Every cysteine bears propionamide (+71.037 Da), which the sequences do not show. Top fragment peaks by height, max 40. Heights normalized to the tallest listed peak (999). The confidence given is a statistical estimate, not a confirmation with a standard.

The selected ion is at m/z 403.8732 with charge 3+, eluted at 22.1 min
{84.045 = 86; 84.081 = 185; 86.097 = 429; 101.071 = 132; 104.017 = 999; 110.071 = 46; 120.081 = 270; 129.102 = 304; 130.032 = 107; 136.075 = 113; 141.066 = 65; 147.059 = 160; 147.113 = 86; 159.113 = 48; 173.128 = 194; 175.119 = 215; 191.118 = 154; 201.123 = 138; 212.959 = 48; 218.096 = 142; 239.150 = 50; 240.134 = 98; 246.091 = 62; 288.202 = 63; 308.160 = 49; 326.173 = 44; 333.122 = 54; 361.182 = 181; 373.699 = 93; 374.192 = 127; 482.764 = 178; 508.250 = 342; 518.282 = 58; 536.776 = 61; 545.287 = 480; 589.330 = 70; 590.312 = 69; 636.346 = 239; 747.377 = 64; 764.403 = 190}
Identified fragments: 175.119 y(1) +R | 361.182 y(3) +GE | 508.250 y(4) +F | 636.346 y(5) +K | 764.403 y(6) +Q | 482.764 y(8)^2 +SI | 518.282 y(9)^2 +A | 246.091 b(2) +CA | 333.122 b(3) +S | 747.377 y(6)-NH3 | 373.699 y(6)-H2O^2 | 374.192 y(6)-NH3^2 | 147.059 a(1) | 218.096 a(2) | 173.128 internal SI-CO | 201.123 internal SI | 84.045 imm. E-H2O | 84.081 imm. K-NH3 | 86.097 imm. L/I | 101.071 imm. Q | 120.081 imm. F
Top hit: CASIQKFGER
Reliability: 50%
Alternative assignments: CASLQKFGER (confidence 50%)
The I/L forms fit the peaks equally well.
Observed mass: 1208.598 Da

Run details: The biological source of the sample is Bos taurus. Proteolysis was carried out with trypsin. MS/MS acquired on Q Exactive HF.